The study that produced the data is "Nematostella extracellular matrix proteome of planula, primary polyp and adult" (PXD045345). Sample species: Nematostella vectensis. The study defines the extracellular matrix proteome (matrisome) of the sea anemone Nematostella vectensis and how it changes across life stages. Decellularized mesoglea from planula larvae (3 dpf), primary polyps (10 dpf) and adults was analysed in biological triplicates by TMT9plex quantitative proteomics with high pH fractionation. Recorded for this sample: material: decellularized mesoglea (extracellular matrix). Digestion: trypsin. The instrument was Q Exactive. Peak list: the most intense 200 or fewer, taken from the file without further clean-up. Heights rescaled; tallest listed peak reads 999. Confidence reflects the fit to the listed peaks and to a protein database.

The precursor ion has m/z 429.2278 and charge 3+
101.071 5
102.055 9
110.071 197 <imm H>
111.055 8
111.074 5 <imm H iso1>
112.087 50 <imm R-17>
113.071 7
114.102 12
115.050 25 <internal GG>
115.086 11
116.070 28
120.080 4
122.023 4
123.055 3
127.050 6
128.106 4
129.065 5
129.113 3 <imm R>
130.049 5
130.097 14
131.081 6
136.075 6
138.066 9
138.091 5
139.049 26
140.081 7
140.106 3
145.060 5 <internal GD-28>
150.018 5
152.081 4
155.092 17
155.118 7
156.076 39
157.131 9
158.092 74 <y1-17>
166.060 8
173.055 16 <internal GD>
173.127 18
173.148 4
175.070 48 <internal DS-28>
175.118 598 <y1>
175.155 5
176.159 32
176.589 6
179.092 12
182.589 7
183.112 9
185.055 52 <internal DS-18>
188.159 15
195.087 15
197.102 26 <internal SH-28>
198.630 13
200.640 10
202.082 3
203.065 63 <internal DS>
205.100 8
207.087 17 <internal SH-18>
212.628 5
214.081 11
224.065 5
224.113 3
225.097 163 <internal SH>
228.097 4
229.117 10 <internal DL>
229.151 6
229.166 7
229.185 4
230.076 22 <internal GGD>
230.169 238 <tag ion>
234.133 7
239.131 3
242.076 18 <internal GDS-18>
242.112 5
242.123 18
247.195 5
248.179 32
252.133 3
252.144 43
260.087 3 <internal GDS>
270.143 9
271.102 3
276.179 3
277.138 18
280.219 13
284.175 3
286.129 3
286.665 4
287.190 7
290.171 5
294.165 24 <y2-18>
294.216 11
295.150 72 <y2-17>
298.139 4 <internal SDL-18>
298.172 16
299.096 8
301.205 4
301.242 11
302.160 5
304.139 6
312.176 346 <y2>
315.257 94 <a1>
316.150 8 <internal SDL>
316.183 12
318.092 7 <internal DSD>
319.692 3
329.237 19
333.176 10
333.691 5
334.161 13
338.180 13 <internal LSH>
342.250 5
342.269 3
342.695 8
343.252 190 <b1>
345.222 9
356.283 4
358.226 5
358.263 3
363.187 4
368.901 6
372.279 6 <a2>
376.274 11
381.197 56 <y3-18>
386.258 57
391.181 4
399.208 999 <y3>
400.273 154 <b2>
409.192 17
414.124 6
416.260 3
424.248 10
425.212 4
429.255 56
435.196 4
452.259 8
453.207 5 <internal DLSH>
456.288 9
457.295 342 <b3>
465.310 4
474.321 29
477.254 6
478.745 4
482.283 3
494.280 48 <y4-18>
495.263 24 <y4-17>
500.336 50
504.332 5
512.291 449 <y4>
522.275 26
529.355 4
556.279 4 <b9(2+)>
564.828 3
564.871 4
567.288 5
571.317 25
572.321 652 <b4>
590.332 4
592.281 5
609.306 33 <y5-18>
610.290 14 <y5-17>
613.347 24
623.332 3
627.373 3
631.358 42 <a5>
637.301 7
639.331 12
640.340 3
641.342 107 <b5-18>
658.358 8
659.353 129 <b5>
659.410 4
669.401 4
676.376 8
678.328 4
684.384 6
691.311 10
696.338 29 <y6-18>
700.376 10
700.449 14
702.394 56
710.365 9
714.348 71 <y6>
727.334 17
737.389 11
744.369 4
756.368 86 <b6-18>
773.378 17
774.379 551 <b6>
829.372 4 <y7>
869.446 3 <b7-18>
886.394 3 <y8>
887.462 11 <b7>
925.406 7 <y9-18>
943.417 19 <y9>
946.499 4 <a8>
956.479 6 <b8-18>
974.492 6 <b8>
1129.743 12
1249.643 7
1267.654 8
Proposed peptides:
1. [TMT6plex]-IGGDSDLSHR (confidence 0.99)
PTMs: a TMT 6/10/11-plex tag on the N-terminus | Error: -0.7 ppm | Intensity explained: 81% | Cleavages seen: 9 of 9 | Protein match: 6-phosphofructo-2-kinase domain-containing protein (NEMVEDRAFT_v1g234745, A7S156) | Residues the ladder does not order: none